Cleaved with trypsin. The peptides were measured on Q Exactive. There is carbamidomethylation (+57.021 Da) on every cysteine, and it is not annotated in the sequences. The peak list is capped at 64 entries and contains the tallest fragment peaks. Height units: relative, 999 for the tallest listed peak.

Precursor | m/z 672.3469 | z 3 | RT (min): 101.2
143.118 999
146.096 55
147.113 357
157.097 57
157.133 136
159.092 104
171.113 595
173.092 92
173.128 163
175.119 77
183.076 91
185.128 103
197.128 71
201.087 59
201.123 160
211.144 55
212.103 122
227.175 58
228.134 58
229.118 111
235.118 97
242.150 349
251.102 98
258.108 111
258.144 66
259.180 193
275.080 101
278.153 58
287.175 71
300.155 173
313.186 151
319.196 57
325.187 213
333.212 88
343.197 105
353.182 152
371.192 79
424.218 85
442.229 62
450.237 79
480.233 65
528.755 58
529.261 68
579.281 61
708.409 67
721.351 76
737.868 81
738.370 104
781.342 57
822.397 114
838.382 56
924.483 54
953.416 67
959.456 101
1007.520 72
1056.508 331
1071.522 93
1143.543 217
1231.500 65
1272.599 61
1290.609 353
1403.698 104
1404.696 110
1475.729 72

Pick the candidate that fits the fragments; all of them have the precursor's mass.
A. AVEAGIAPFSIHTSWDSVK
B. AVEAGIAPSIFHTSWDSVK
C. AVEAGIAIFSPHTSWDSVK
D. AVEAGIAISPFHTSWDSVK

C

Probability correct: 99%
Peak annotations:
y1 147.113
y3 333.212
y6 721.351
y7 822.397
y8 959.456
y8^2 480.233
y9 1056.508
y9^2 528.755
y10 1143.543
y11 1290.609
y12 1403.698
y13^2 737.868
b2 171.113
b3 300.155
b4 371.192
y11-H2O 1272.599
b4-H2O 353.182
a2 143.118
a4 343.197
internal-IA-CO 157.133
internal-EA-CO 173.092
internal-EA-H2O 183.076
internal-IA 185.128
internal-EA 201.087
internal-VE-CO 201.123
internal-VE 229.118
internal-PH 235.118
internal-AGI 242.150
internal-EAG 258.108
internal-AGIA 313.186
immonium W 159.092
y9^2 isotope 529.261
y13^2 isotope 738.370
y12 isotope 1404.696